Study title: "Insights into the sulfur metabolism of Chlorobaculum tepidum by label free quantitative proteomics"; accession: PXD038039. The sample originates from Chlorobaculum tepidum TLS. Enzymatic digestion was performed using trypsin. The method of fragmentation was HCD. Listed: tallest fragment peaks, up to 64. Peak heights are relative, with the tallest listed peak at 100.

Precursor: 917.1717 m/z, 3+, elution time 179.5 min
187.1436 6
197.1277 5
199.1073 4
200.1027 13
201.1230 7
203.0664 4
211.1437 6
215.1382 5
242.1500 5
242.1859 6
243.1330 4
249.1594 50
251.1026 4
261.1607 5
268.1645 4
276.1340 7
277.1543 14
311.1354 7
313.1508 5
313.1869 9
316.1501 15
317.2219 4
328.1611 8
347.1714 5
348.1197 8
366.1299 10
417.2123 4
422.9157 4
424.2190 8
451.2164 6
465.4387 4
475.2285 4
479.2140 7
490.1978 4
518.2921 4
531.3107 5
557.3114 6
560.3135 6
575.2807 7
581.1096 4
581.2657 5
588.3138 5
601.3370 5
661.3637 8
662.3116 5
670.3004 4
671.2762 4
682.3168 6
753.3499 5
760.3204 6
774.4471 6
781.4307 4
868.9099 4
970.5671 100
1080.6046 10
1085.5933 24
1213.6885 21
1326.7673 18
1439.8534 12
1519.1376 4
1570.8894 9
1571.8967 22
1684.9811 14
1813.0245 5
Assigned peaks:
  560.3135 y5
  661.3637 y6 +T
  774.4471 y7 +L
  970.5671 y9 +PV
  1085.5933 y10 +D
  1213.6885 y11 +K
  1326.7673 y12 +L
  1439.8534 y13 +L
  1570.8894 y14 +M
  277.1543 b2 +LY
  479.2140 b4 +SD
  249.1594 a2
  451.2164 a4
  187.1436 internal LT-CO
  197.1277 internal PV
  200.1027 internal QA
  203.0664 internal SD
  215.1382 internal LT
  242.1500 internal QI
  242.1859 internal LK
  251.1026 internal YS
  261.1607 internal LF
  276.1340 internal FQ
  313.1869 internal AQI
  316.1501 internal SDL
  328.1611 internal QAQ
  347.1714 internal FQA
  348.1197 internal YSD-H2O
  366.1299 internal YSD
  475.2285 internal FQAQ
Putative IDs:
* LYSDLFQAQIMLLKDPVLTGNITR (confidence 90%)
Calculated monoisotopic mass: 2748.4884 Da | Precursor mass error: +1.8 ppm | Matched intensity: 67% | Source protein: Phosphoenolpyruvate-protein phosphotransferase (ptsI, Q8KFW6) | Taxon: Chlorobaculum tepidum | Precursor neutral mass: 2748.493 Da